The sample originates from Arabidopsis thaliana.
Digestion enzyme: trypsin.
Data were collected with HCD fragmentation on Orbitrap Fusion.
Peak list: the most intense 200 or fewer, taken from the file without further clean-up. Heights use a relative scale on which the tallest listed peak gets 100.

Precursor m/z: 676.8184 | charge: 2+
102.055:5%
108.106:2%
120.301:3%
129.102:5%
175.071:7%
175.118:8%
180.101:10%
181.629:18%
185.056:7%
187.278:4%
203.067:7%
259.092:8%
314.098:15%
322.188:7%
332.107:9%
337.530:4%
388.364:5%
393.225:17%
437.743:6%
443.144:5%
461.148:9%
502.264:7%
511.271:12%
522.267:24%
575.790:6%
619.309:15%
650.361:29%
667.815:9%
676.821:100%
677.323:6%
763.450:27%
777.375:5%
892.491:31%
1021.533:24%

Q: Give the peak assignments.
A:
676.821: prec 2+
892.491: y7
650.361: y5
763.450: y6
522.267: y4
1021.533: y8
393.225: y3
619.309: y10 2+
314.098: b3-H2O
511.271: y8 2+
667.815: prec-H2O 2+
461.148: b4
332.107: b3
175.118: y1
259.092: int(EE)
175.071: a2
185.056: b2-H2O
322.188: y2
203.067: b2
502.264: y8-H2O 2+
575.790: y9 2+
677.323: prec 2+ M+1
437.743: y7-H2O 2+
102.055: Imm-E
443.144: b4-H2O

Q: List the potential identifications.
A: DSEEELKEAFR (0.99)